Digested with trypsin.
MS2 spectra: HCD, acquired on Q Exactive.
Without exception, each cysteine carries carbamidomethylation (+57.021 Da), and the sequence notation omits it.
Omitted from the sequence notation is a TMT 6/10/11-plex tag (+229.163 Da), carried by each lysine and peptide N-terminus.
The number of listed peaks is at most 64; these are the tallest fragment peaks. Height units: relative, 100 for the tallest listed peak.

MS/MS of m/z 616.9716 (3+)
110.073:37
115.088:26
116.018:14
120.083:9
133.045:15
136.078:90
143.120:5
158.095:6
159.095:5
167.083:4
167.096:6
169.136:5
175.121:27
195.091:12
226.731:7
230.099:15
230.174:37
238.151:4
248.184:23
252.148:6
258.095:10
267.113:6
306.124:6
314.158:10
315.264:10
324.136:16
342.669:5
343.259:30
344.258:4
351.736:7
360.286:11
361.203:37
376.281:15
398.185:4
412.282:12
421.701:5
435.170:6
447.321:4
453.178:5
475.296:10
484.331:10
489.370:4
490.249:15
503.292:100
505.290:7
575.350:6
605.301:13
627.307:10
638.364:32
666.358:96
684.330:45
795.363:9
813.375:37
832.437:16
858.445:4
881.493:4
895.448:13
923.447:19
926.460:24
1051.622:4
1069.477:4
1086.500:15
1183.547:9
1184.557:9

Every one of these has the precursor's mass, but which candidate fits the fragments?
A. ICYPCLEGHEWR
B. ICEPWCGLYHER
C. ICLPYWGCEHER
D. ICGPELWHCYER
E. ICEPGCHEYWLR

A fits best.

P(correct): 99%
Annotation:
503.292 → b2
666.358 → b3
136.078 → immonium Y
684.330 → y5
110.073 → immonium H
230.174 → whole tag
361.203 → y2
813.375 → y6
638.364 → a3
343.259 → b1
175.121 → y1
926.460 → y7
923.447 → b5
324.136 → internal EGH
1086.500 → y8
230.099 → internal PC-CO
490.249 → y3
133.045 → immonium C(cam)
895.448 → a5
195.091 → internal GH
314.158 → y4^2
475.296 → a2
315.264 → a1
627.307 → y4
258.095 → internal PC
795.363 → y6-H2O
1184.557 → y9 iso1
1183.547 → y9
158.095 → y1-NH3
267.113 → internal HE
306.124 → internal EGH-H2O
167.096 → internal GH-CO
453.178 → internal EGHE
159.095 → immonium W
342.669 → y5^2
344.258 → b1 iso1
1069.477 → y8-NH3
398.185 → y6-H2O^2